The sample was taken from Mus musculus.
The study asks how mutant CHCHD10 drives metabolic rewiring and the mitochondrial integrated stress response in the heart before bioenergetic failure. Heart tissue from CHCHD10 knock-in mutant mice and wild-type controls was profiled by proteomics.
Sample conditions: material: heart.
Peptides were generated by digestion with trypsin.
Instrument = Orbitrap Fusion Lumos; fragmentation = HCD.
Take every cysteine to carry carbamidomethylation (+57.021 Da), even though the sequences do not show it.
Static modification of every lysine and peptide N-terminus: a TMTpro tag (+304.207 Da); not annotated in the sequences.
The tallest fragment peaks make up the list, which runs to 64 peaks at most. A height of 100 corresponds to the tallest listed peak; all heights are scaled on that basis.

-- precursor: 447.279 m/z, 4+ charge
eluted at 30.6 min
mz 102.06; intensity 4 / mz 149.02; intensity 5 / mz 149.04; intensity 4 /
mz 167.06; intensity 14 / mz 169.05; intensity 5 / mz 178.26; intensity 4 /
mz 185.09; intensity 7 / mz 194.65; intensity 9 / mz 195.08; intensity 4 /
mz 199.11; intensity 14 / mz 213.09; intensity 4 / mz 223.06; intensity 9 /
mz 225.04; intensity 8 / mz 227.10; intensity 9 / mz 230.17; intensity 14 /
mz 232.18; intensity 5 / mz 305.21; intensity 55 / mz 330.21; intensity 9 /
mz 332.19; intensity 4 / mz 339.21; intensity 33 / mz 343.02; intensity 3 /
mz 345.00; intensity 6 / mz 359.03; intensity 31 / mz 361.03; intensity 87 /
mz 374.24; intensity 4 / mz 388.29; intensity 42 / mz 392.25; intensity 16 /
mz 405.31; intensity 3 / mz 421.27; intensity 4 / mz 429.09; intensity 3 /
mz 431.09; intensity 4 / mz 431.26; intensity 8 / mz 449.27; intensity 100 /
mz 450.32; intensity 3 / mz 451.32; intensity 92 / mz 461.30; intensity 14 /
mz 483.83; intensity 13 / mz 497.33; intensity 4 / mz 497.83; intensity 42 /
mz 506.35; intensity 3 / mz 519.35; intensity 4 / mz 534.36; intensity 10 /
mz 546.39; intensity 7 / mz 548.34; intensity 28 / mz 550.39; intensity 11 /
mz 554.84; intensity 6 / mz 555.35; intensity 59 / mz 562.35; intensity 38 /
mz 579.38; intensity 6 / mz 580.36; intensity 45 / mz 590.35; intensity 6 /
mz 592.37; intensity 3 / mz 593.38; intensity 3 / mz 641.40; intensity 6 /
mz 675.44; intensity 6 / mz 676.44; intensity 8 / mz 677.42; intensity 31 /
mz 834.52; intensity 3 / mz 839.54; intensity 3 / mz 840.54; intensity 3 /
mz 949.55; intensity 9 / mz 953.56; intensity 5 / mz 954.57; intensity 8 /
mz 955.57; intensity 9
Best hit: SGLKDPEK [0.99]
Matched intensity: 60% | Bond coverage: 7 of 7 | Taxon: Mus musculus | Observed mass: 1785.087 Da | Residues the ladder does not order: none
Annotated peaks:
ion	m/z
y1	451.32
y2	580.36
y3	677.42
y3++	339.21
b1	392.25
b2	449.27
b3	562.35
b4++	497.83
b5++	555.35
y3-H2O++	330.21
b2-H2O	431.26
a2	421.27
a3	534.36
internal DP-CO	185.09
internal PE-CO	199.11
internal DP	213.09
internal PE	227.10
internal LK	546.39
internal KD	548.34
imm E	102.06
tag ion	305.21